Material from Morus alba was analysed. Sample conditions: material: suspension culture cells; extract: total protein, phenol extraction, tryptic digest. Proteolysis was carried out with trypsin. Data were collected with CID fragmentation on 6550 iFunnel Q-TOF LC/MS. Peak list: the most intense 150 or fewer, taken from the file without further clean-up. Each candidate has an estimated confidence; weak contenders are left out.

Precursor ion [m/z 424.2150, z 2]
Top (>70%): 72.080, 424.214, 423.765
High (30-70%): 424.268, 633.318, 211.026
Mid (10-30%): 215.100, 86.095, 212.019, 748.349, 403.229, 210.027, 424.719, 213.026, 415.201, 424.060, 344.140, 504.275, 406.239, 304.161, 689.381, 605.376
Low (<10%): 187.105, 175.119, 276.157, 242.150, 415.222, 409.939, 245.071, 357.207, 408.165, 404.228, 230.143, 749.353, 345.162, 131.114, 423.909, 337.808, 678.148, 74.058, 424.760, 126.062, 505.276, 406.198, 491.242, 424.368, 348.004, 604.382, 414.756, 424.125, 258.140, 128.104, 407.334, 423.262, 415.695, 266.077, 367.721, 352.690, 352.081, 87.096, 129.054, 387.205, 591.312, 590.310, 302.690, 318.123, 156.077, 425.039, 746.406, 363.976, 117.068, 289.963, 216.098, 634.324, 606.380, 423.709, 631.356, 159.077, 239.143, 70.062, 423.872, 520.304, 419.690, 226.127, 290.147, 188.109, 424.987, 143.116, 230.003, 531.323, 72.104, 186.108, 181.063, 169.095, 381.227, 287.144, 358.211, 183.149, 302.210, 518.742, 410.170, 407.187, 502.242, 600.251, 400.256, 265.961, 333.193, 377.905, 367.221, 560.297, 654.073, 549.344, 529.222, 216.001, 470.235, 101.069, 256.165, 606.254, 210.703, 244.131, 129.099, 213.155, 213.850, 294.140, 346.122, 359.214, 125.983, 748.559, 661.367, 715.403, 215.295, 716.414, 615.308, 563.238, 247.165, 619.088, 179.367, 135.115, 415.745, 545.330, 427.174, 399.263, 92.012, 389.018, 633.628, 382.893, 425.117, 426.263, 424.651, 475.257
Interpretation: VDETVER
Est. probability: 90%
Modifications: none; Chemical formula: C34H58N10O15; Calculated monoisotopic mass: 846.4083 Da; Observed mass: 846.415 Da
Matched peaks:
imm. V 72.080
y1 175.119
a2 187.105
a2+i 188.109
b2 215.100
y4-NH3^2 244.131
y2 304.161
b3 344.140
internal-DET 346.122
y3 403.229
prec-H2O^2 415.201
prec-NH3^2 415.695
prec^2 424.214
y4 504.275
y4+i 505.276
y5-H2O 615.308
y5 633.318
y5+i 634.324
y6 748.349
y6+i 749.353